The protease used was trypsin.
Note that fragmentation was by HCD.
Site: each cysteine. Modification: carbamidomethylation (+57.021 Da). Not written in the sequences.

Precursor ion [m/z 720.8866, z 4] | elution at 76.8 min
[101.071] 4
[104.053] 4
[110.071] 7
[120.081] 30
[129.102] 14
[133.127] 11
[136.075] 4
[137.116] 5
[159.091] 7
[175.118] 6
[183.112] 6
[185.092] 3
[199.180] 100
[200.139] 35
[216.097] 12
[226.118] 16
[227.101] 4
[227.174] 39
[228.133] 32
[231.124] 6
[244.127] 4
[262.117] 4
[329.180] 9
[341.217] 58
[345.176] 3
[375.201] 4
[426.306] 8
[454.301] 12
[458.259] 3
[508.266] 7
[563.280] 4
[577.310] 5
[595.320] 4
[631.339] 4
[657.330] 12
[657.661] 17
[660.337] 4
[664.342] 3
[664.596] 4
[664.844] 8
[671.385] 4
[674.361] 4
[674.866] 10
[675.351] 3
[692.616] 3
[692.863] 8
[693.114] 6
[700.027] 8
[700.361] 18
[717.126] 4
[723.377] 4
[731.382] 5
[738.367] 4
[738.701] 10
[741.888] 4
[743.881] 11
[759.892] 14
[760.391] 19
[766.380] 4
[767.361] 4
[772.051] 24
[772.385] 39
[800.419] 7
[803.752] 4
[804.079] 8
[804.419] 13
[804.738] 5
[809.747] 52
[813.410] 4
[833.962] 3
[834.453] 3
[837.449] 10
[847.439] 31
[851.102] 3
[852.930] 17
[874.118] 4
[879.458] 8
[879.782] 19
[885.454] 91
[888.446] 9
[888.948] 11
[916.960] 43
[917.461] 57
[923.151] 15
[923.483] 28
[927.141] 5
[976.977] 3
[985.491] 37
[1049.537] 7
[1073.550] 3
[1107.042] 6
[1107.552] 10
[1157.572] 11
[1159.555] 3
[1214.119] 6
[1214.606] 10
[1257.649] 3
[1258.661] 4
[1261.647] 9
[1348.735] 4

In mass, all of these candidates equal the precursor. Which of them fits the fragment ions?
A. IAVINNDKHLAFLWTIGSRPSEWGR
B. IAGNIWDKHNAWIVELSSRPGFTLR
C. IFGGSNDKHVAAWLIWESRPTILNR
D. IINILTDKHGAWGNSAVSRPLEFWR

Candidate D, IINILTDKHGAWGNSAVSRPLEFWR.

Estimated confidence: 99%
Fragment annotation: {"175.118": "y1", "508.266": "y3", "847.439": "y6", "595.320": "y9++", "674.361": "y11++", "731.382": "y12++", "759.892": "y13++", "852.930": "y14++", "888.446": "y15++", "916.960": "y16++", "985.491": "y17++", "657.330": "y17+++", "1049.537": "y18++", "700.027": "y18+++", "1107.042": "y19++", "738.367": "y19+++", "1157.572": "y20++", "772.051": "y20+++", "1214.119": "y21++", "809.747": "y21+++", "885.454": "y23+++", "664.342": "y23++++", "923.151": "y24+++", "692.616": "y24++++", "227.174": "b2", "341.217": "b3", "454.301": "b4", "1073.550": "y8-NH3", "976.977": "y17-NH3++", "1261.647": "y22-H2O++", "199.180": "a2", "426.306": "a4", "200.139": "int IN-CO", "228.133": "int IN", "244.127": "int DK", "345.176": "int TDK", "458.259": "int LTDK", "110.071": "imm(H)", "120.081": "imm(F)", "159.091": "imm(W)", "657.661": "y17+++ iso1", "664.596": "y23++++ iso1", "664.844": "y23++++ iso2", "692.863": "y24++++ iso1", "693.114": "y24++++ iso2", "700.361": "y18+++ iso1", "738.701": "y19+++ iso1", "760.391": "y13++ iso1", "772.385": "y20+++ iso1", "888.948": "y15++ iso1", "917.461": "y16++ iso1", "923.483": "y24+++ iso1", "1107.552": "y19++ iso1"}